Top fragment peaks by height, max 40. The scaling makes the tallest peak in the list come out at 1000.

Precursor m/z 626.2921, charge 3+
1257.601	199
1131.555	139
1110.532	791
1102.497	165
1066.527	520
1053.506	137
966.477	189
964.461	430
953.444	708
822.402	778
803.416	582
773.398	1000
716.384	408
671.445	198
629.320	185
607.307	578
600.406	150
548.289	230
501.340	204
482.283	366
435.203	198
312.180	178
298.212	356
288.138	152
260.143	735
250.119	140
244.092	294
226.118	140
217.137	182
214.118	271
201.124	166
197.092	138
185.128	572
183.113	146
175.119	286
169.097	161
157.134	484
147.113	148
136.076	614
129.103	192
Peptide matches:
* VNENYFGSYSSFGIHR: 0.99
Mods: none
Molecular formula: C85H117N23O26
Precursor error: +0.2 ppm
Share of listed intensity explained: 31%
Cleavages seen: 10 of 15
Observed mass: 1875.854 Da
Residues the ladder does not order: V1-N2, E3-Y5, S11-F12, G13-I14
Ion assignments: [(136.08, "immonium Y"), (175.12, "y1"), (197.09, "b2-NH3"), (214.12, "b2"), (312.18, "y2"), (482.28, "y4"), (716.38, "y6"), (803.42, "y7"), (966.48, "y8"), (1053.51, "y9"), (1110.53, "y10"), (1257.60, "y11")]

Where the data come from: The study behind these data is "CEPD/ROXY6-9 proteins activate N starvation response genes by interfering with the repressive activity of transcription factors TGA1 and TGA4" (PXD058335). This one is from Arabidopsis thaliana. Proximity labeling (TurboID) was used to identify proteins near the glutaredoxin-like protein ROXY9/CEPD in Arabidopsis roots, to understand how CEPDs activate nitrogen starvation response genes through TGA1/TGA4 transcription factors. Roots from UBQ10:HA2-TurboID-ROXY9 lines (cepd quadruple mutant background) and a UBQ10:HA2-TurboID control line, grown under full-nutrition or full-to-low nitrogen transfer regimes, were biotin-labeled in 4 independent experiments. Sample conditions: strain: Col-0; material: root; treatment: biotin 150 µM, 1 h; extract: streptavidin pull-down of biotinylated proteins. The sample was digested using trypsin. The instrument was Q Exactive HF. Fragments with a clear isotope pattern were recalculated as singly charged ions.